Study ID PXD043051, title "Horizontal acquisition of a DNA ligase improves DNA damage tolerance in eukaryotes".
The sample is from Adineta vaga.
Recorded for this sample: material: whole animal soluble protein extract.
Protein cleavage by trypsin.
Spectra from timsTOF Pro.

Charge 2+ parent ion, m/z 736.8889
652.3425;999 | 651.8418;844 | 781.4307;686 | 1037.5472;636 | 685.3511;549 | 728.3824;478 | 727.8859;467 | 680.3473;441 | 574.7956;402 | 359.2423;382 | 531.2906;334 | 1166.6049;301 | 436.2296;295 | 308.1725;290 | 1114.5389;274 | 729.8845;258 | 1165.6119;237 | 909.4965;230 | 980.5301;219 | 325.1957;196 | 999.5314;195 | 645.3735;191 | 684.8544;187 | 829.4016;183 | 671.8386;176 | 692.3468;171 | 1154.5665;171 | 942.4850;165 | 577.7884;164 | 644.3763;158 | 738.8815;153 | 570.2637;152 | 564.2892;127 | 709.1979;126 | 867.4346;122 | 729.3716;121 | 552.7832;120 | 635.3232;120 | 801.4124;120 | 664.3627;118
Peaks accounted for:
- 308.17: b3
- 359.24: y3
- 436.23: b4
- 531.29: y5
- 564.29: b6
- 574.80: y11-NH3²⁺
- 644.38: y6
- 651.84: y12²⁺
- 652.34: y12²⁺ isotope
- 671.84: y13-NH3²⁺
- 680.35: y13²⁺
- 692.35: b7
- 727.89: parent-H2O²⁺
- 728.38: parent-NH3²⁺
- 781.43: y7
- 801.41: a8
- 829.40: b8
- 909.50: y8
- 942.49: b9
- 980.53: y9
- 999.53: b10
- 1037.55: y10
- 1114.54: b11
- 1165.61: y11
Peptide: IGHQGAQHIGDALR, 0.99
Modifications: none | Theoretical neutral mass: 1471.7644 Da | Precursor mass error: -0.8 ppm | Backbone bonds with an ion: 11 of 13 | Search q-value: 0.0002 | Protein match: Leucine rich repeat containing protein (D4NWE0) | Residues: 174-187 | Observed mass: 1471.763 Da | Specificity: one end was not made by the enzyme | Order not shown by the fragments: A12-R14